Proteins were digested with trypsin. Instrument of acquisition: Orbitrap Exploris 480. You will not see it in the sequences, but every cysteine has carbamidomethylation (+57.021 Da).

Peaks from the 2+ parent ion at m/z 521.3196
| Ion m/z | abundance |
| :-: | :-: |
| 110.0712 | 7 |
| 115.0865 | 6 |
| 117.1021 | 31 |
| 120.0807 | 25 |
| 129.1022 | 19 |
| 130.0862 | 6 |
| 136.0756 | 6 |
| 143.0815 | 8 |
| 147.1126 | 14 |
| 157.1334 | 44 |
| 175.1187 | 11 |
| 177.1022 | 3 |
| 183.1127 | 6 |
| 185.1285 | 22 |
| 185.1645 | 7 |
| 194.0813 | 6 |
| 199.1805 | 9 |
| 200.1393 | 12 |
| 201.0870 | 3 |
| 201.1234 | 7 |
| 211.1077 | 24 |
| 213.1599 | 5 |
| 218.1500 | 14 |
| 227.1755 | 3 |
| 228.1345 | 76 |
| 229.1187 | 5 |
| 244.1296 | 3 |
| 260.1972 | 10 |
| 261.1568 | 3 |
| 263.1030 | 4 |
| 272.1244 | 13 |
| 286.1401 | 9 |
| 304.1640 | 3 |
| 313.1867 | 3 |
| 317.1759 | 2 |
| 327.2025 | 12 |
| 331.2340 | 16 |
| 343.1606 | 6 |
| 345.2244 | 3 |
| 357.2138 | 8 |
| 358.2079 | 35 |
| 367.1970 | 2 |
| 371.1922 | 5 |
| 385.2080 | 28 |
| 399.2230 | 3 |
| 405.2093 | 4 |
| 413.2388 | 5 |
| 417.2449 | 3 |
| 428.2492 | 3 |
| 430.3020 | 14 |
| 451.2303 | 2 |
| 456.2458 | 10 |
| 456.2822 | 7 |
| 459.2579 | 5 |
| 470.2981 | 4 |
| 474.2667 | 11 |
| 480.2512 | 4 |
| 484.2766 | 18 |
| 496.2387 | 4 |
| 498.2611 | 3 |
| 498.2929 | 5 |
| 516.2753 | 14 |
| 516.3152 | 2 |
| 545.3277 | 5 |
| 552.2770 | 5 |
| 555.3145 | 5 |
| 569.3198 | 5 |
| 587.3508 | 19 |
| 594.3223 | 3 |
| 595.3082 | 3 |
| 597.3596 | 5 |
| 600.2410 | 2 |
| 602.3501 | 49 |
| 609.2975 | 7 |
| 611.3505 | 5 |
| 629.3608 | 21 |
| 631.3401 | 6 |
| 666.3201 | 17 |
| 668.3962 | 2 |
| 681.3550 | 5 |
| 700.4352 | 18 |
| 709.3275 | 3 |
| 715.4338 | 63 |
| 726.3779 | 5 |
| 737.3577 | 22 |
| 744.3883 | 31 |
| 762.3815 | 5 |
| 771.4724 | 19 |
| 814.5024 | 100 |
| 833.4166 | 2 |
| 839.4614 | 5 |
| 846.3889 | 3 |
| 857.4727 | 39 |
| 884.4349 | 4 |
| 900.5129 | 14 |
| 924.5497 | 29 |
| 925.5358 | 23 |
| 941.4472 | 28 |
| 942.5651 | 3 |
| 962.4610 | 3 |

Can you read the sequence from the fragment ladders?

Taking the precursor at m/z 521.3196 with its charge of 2+, we get a neutral mass of 1040.625 Da.

From the C-terminus, the y series, with water plus one proton (19.018) as its origin:
y1 147.1126: +128.0948 = K
y2 218.1500: +71.0374 = A
y3 331.2340: +113.0840 = L/I
y4 430.3020: +99.0680 = V
y5 545.3277: +115.0257 = D
y6 602.3501: +57.0224 = G
y7 715.4338: +113.0837 = L/I
y8 814.5024: +99.0686 = V
y9 942.5651: +128.0627 = Q
Difference between MH+ and the last y ion: 99.07 = V

From a start of one proton (1.007), the b ions read from the N-terminal end:
b2 228.1345: +227.1272 = a gap (could be A + R, or L/I + N, or Q + V, in either order)
b3 327.2025: +99.0680 = V

Record: peptide VQVIGDVIAK, matched; mass 1040.623 Da, calculated. These steps cannot tell L from I.

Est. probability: 99%
Fragment assignments: 814.5024 [y8] | 228.1345 [b2] | 715.4338 [y7] | 602.3501 [y6] | 924.5497 [y9-H2O] | 385.2080 [internal-VIGD] | 211.1077 [b2-NH3] | 925.5358 [y9-NH3] | 129.1022 [y1-H2O] | 331.2340 [y3] | 430.3020 [y4] | 218.1500 [y2] | 147.1126 [y1] | 272.1244 [internal-GDV] | 200.1393 [a2] | 327.2025 [b3] | 286.1401 [internal-IGD] | 201.1234 [y2-NH3] | 130.0862 [y1-NH3] | 545.3277 [y5] | 594.3223 [b6-H2O] | 942.5651 [y9] | 595.3082 [b6-NH3] | 399.2230 [internal-DVIA]
Another precursor seems to contribute: AILDIGTPNK [z=2] - 185.1285 [b2] | 261.1568 [y2] | 358.2079 [y3] | 413.2388 [b4] | 459.2579 [y4] | 516.2753 [y5] | 629.3608 [y6] | 744.3883 [y7] | 857.4727 [y8]